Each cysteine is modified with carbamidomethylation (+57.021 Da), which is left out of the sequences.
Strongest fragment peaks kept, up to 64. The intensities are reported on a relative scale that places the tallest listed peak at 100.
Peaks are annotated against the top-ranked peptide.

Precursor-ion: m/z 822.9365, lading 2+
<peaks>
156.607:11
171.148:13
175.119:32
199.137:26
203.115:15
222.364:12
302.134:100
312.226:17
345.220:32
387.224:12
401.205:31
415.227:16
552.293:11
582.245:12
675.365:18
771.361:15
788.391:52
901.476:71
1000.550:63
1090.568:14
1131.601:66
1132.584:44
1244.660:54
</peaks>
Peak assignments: y1 +R 175.12; y3 +GI 345.22; y7 788.39; y8 +I 901.48; y9 +V 1000.55; y10 +M 1131.60; y11 +L 1244.66; b3 +SDV 302.13; b4 +V 401.21; y7-NH3 771.36; internal VVL 312.23
What it could be:
1. SDVVLMVINAEEGIR (prob. 99%)
Calculated monoisotopic mass: 1643.8553 Da
Precursor mass error: +1.9 ppm
Intensity explained: 72%
Bond coverage: 8 of 14
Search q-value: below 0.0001
Order not shown by the fragments: S1-V3, N9-E12, G13-I14

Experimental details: The sample material stems from Streptococcus pneumoniae TIGR4. Sample details: strain: TIGR4; material: purified 70S ribosome; extract: in-gel trypsin digest, three gel slices. The sample was digested using trypsin. MS used: Q Exactive HF.